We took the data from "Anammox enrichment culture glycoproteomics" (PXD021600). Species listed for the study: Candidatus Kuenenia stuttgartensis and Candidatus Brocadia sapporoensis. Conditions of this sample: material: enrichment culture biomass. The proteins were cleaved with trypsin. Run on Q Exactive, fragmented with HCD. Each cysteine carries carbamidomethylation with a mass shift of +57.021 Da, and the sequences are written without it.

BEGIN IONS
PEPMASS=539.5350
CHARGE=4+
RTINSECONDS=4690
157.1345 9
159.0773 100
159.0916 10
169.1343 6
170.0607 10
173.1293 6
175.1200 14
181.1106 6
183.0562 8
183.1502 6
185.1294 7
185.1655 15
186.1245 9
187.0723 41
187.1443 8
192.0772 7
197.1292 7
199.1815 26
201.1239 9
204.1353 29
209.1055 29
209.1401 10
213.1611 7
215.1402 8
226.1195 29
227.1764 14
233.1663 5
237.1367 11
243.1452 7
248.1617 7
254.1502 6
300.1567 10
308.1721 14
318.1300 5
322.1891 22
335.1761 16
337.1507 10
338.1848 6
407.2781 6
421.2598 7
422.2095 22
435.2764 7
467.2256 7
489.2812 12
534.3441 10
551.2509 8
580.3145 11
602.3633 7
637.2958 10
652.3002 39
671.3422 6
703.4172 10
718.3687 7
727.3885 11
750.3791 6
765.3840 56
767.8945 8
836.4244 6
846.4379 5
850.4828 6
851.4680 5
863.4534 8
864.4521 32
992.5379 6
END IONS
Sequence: DALLAHVAEENKVITESMGK
Confidence: confident
Modified residues: none
Elemental formula: C92H155N25O32S
Theoretical neutral mass: 2154.0991 Da
Mass error: +5.5 ppm
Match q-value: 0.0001
Protein's organism: Kuenenia stuttgartiensis
Measured neutral mass: 2154.111 Da
Order taken from the database: D1-A2, L4-A5, A8-K12, G19-K20
Explained peaks: 157.1345 (internal AL-CO), 159.0773 (a2), 181.1106 (internal AH-CO), 185.1294 (internal AL), 185.1655 (internal VI-CO), 186.1245 (y2-H2O), 187.0723 (b2), 187.1443 (internal IT-CO), 197.1292 (internal IT-H2O), 199.1815 (internal LL-CO), 204.1353 (y2), 209.1055 (internal AH), 209.1401 (internal HV-CO), 213.1611 (internal VI), 215.1402 (internal IT), 227.1764 (internal LL), 237.1367 (internal HV), 243.1452 (internal NK), 300.1567 (b3), 308.1721 (internal AHV), 318.1300 (internal TES), 322.1891 (internal LAH), 335.1761 (y3), 421.2598 (internal LAHV), 422.2095 (y4), 435.2764 (internal LLAH), 551.2509 (y5), 652.3002 (y6), 718.3687 (y13 2+), 765.3840 (y7), 767.8945 (y14 2+), 836.4244 (y15 2+), 846.4379 (y8-H2O), 864.4521 (y8)